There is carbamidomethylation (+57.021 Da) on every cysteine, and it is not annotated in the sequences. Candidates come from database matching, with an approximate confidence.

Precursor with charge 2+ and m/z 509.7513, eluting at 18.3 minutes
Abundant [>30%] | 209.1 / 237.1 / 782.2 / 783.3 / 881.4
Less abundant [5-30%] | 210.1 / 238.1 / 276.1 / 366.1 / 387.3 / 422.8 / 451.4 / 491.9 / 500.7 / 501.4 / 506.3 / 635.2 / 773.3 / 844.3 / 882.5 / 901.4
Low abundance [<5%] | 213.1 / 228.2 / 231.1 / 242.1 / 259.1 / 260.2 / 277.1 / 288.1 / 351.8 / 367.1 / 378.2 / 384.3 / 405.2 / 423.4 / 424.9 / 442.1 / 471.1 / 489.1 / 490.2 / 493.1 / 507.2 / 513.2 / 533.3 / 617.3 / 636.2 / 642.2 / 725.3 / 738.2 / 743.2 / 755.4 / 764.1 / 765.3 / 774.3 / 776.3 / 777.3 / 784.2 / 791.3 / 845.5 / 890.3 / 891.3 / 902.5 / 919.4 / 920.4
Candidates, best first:
#1 HVFETETR (confidence 0.99)
Modifications: none; Theoretical neutral mass: 1017.4880 Da; Mass error: +0.1 ppm; Intensity explained: 72%; Cleavages seen: 6 of 7; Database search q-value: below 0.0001; Measured neutral mass: 1017.488 Da; Order not fixed by the main ion series: T5-E6
Peak identities:
y2: 276.1
y4: 506.3
y5: 635.2
y6: 782.2
y7: 881.4
b2: 237.1
b3: 384.3
b6: 743.2
b7: 844.3
y2-NH3: 259.1
y4-NH3: 489.1
y6-NH3: 765.3
b3-H2O: 366.1
a2: 209.1
precursor-H2O++: 500.7
b3-H2O M+1: 367.1
y4 M+1: 507.2
y5 M+1: 636.2
y6 M+1: 783.3
b7 M+1: 845.5
y7 M+1: 882.5

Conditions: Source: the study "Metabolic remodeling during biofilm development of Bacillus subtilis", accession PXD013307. Sample organism: Bacillus subtilis subsp. subtilis NCIB 3610 = ATCC 6051 = DSM 10. Sample details: strain: NCIB 3610; material: pellicle biofilm cells; time: 32 h. Digested with trypsin. Fragmentation was carried out by HCD. Fragment tolerance: 0.5 m/z.